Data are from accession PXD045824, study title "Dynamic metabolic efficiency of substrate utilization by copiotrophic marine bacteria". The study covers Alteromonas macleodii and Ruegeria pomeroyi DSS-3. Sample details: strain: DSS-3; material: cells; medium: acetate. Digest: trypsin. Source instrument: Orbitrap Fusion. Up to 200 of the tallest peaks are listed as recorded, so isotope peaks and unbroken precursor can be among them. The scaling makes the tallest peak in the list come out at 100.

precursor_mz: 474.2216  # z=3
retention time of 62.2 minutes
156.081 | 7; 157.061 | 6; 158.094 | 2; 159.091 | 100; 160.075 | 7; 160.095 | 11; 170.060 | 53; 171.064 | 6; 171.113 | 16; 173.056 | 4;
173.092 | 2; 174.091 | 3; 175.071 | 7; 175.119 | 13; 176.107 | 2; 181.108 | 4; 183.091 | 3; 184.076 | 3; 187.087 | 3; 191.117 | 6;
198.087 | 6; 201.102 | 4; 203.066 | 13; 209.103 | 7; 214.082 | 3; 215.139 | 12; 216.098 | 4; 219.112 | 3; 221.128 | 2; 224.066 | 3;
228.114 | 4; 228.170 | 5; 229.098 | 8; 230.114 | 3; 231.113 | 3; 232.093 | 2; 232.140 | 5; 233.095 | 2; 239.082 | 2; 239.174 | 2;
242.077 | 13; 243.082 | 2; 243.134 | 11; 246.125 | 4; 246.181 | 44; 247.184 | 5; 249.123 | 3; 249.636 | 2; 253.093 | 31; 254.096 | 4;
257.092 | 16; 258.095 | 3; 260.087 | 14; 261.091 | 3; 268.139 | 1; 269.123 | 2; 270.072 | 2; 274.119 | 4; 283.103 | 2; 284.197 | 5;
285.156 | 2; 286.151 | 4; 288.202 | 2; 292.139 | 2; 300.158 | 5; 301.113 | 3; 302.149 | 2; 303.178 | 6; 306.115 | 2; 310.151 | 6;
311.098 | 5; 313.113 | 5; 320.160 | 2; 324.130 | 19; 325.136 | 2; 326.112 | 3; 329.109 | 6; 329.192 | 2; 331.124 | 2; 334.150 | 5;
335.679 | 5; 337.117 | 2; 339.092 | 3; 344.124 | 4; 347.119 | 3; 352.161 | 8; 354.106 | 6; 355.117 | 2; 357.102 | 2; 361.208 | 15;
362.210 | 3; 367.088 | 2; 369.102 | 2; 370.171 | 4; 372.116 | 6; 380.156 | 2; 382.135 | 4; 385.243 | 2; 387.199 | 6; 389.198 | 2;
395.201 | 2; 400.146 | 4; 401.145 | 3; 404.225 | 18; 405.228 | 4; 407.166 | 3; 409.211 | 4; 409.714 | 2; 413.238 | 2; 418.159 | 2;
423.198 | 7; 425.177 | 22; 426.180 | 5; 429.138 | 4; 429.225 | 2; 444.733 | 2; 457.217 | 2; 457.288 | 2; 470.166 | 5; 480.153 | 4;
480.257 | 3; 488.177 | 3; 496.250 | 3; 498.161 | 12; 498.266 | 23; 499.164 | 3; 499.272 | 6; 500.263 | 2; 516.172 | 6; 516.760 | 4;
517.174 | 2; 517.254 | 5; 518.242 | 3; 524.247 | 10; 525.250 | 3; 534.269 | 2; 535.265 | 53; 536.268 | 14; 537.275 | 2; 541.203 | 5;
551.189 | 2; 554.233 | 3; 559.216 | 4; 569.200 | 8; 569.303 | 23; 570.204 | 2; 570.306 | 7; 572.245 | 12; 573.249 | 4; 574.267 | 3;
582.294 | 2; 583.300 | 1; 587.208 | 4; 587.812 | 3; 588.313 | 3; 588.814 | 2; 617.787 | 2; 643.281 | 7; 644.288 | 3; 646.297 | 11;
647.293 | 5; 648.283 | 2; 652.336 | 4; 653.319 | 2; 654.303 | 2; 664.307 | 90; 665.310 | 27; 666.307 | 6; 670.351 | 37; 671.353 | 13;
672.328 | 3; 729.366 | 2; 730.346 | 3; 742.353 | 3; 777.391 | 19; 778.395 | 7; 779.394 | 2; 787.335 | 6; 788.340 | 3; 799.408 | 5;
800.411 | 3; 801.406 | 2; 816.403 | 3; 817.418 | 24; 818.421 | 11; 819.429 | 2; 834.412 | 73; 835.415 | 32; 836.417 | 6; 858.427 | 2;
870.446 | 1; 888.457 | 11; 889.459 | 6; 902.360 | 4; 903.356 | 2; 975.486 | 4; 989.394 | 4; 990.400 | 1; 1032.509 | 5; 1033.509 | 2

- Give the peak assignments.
  246.181 = y2; 361.208 = y3; 181.108 = y3 2+; 498.266 = y4; 249.636 = y4 2+; 569.303 = y5; 285.156 = y5 2+; 670.351 = y6; 335.679 = y6 2+; 817.418 = y7; 409.211 = y7 2+; 888.457 = y8; 444.733 = y8 2+; 975.486 = y9; 1032.509 = y10; 516.760 = y10 2+; 574.267 = y11 2+; 617.787 = y12 2+; 274.119 = b2; 228.170 = y2-H2O; 480.257 = y4-H2O; 652.336 = y6-H2O; 653.319 = y6-NH3; 799.408 = y7-H2O; 870.446 = y8-H2O; 246.125 = a2; 198.087 = internal GSA-H2O; 216.098 = internal GSA; 242.077 = internal SDG-H2O; 260.087 = internal SDG; 292.139 = internal TAH-H2O; 302.149 = internal AFT-H2O; 310.151 = internal TAH; 320.160 = internal AFT; 324.130 = internal AHD; 331.124 = internal DGSA; 347.119 = internal SDGS; 352.161 = internal HDV; 423.198 = internal AHDV; 425.177 = internal TAHD; 457.217 = internal FTAH; 159.091 = imm. W; 160.095 = imm. W M+1; 243.082 = internal SDG-H2O M+1; 247.184 = y2 M+1; 261.091 = internal SDG M+1; 325.136 = internal AHD M+1; 362.210 = y3 M+1; 409.714 = y7 2+ M+1; 426.180 = internal TAHD M+1; 499.272 = y4 M+1; 570.306 = y5 M+1; 671.353 = y6 M+1; 800.411 = y7-H2O M+1; 818.421 = y7 M+1; 819.429 = y7 M+2; 889.459 = y8 M+1; 1033.509 = y10 M+1

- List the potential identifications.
  WSDGSAFTAHDVK (confidence 99%)
Further peaks fit a co-eluting peptide: LGIEMTQR/2 at m/z 474.25, with 171.113 = b2; 175.119 = y1; 284.197 = b3; 303.178 = y2; 404.225 = y3; 413.238 = b4; 535.265 = y4; 664.307 = y5; 777.391 = y6; 834.412 = y7